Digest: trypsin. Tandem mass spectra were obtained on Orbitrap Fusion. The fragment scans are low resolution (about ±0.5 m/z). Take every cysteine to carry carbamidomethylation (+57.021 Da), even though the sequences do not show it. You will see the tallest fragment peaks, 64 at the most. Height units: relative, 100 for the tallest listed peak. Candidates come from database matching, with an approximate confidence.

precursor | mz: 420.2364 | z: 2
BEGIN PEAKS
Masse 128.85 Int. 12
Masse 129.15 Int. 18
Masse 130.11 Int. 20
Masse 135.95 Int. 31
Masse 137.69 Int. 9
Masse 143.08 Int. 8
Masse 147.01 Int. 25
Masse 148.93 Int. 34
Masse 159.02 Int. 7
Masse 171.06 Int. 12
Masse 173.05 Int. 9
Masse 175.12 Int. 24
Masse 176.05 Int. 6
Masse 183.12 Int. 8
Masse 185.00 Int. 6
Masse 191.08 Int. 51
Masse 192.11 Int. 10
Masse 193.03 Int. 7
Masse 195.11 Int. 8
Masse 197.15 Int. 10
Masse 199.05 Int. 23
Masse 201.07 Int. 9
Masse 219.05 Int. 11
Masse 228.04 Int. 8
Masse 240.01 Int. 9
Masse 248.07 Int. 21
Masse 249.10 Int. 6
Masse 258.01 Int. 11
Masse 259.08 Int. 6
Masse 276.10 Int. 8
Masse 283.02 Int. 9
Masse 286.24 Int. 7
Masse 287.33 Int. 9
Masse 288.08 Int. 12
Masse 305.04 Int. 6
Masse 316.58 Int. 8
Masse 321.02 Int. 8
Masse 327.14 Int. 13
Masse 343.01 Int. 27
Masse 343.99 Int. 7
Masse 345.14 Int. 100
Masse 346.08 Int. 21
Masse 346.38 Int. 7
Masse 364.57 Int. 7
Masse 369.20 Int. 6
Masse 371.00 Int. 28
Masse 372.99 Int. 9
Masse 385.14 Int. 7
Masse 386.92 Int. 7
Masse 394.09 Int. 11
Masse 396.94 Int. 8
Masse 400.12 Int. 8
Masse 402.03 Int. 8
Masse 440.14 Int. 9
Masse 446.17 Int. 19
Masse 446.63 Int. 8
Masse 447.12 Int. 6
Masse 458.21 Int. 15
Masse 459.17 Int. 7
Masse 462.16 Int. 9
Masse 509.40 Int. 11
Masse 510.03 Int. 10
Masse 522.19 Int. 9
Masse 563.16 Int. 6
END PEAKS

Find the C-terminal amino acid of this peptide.
Lysine (K).

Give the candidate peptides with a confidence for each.
AFYLPTK
ID confidence: 0.99
Next best: n/a

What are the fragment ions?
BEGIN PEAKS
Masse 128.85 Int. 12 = none
Masse 129.15 Int. 18 = none
Masse 130.11 Int. 20 = none
Masse 135.95 Int. 31 = imm(Y)
Masse 137.69 Int. 9 = none
Masse 143.08 Int. 8 = none
Masse 147.01 Int. 25 = y1
Masse 148.93 Int. 34 = none
Masse 159.02 Int. 7 = none
Masse 171.06 Int. 12 = none
Masse 173.05 Int. 9 = none
Masse 175.12 Int. 24 = none
Masse 176.05 Int. 6 = none
Masse 183.12 Int. 8 = none
Masse 185.00 Int. 6 = none
Masse 191.08 Int. 51 = a2
Masse 192.11 Int. 10 = none
Masse 193.03 Int. 7 = none
Masse 195.11 Int. 8 = none
Masse 197.15 Int. 10 = none
Masse 199.05 Int. 23 = none
Masse 201.07 Int. 9 = b2-18
Masse 219.05 Int. 11 = b2
Masse 228.04 Int. 8 = none
Masse 240.01 Int. 9 = none
Masse 248.07 Int. 21 = y2
Masse 249.10 Int. 6 = none
Masse 258.01 Int. 11 = none
Masse 259.08 Int. 6 = none
Masse 276.10 Int. 8 = none
Masse 283.02 Int. 9 = none
Masse 286.24 Int. 7 = none
Masse 287.33 Int. 9 = none
Masse 288.08 Int. 12 = none
Masse 305.04 Int. 6 = none
Masse 316.58 Int. 8 = none
Masse 321.02 Int. 8 = none
Masse 327.14 Int. 13 = y3-18
Masse 343.01 Int. 27 = none
Masse 343.99 Int. 7 = none
Masse 345.14 Int. 100 = y3
Masse 346.08 Int. 21 = none
Masse 346.38 Int. 7 = none
Masse 364.57 Int. 7 = none
Masse 369.20 Int. 6 = none
Masse 371.00 Int. 28 = none
Masse 372.99 Int. 9 = none
Masse 385.14 Int. 7 = none
Masse 386.92 Int. 7 = none
Masse 394.09 Int. 11 = none
Masse 396.94 Int. 8 = none
Masse 400.12 Int. 8 = none
Masse 402.03 Int. 8 = none
Masse 440.14 Int. 9 = none
Masse 446.17 Int. 19 = none
Masse 446.63 Int. 8 = none
Masse 447.12 Int. 6 = none
Masse 458.21 Int. 15 = y4
Masse 459.17 Int. 7 = none
Masse 462.16 Int. 9 = none
Masse 509.40 Int. 11 = none
Masse 510.03 Int. 10 = none
Masse 522.19 Int. 9 = none
Masse 563.16 Int. 6 = none
END PEAKS